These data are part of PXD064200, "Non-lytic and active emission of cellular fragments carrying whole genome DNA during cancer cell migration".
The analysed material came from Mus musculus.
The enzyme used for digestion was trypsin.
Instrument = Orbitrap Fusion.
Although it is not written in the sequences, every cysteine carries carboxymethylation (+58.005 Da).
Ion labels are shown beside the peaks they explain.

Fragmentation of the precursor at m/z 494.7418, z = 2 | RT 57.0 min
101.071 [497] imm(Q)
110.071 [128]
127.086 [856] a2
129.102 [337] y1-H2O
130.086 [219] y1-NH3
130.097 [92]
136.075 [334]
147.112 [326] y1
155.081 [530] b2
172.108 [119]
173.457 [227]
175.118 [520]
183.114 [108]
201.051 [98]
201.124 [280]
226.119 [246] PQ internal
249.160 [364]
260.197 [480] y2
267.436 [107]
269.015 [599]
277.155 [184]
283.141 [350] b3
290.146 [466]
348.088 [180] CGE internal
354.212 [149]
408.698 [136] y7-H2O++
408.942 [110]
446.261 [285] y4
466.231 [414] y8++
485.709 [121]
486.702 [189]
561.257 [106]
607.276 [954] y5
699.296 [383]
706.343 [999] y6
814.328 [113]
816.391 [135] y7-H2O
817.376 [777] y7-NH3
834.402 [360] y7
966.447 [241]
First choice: GPQVCGELK
Match probability: 99%
Modifications: only the fixed ones
Theoretical neutral mass: 987.4695 Da
Intensity explained: 62%
Bond coverage: 7 of 8
Residues the ladder does not order: G6-E7